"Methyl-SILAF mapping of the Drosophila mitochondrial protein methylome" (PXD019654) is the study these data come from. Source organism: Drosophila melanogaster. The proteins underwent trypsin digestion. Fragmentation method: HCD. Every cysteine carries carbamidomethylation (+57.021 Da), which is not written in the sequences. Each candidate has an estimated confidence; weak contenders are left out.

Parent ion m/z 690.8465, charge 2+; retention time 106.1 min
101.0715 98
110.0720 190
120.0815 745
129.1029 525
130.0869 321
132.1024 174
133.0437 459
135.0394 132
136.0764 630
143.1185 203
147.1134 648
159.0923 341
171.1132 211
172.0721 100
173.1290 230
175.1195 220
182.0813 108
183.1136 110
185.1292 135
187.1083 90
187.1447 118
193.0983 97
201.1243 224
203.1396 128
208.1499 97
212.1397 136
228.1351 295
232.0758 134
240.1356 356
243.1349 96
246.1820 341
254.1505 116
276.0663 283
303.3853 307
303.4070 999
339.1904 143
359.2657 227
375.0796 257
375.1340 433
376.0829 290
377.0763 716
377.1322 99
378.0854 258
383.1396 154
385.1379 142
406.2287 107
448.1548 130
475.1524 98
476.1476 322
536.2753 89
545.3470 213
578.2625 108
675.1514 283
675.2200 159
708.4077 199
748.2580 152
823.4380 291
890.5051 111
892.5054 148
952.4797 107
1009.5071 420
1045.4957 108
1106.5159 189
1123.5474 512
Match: GSINGEDYWLVK - very high, 99%
PTMs: none | Calculated mass: 1379.6721 Da | Intensity explained: 34% | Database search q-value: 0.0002 | Precursor neutral mass: 1379.678 Da | Peptide ends: one end was not made by the enzyme | Order not fixed by the main ion series: G1-I3
Identified fragments:
101.0715 98 none
110.0720 190 none
120.0815 745 none
129.1029 525 y1-H2O
130.0869 321 y1-NH3
132.1024 174 none
133.0437 459 none
135.0394 132 none
136.0764 630 immonium Y
143.1185 203 none
147.1134 648 y1
159.0923 341 immonium W
171.1132 211 none
172.0721 100 none
173.1290 230 none
175.1195 220 none
182.0813 108 none
183.1136 110 none
185.1292 135 none
187.1083 90 none
187.1447 118 none
193.0983 97 none
201.1243 224 none
203.1396 128 none
208.1499 97 none
212.1397 136 none
228.1351 295 none
232.0758 134 none
240.1356 356 b3-H2O
243.1349 96 none
246.1820 341 y2
254.1505 116 none
276.0663 283 none
303.3853 307 none
303.4070 999 none
339.1904 143 none
359.2657 227 y3
375.0796 257 none
375.1340 433 none
376.0829 290 none
377.0763 716 none
377.1322 99 none
378.0854 258 none
383.1396 154 none
385.1379 142 none
406.2287 107 none
448.1548 130 none
475.1524 98 none
476.1476 322 none
536.2753 89 none
545.3470 213 y4
578.2625 108 int DYWL
675.1514 283 none
675.2200 159 none
708.4077 199 y5
748.2580 152 none
823.4380 291 y6
890.5051 111 none
892.5054 148 none
952.4797 107 y7
1009.5071 420 y8
1045.4957 108 none
1106.5159 189 y9-NH3
1123.5474 512 y9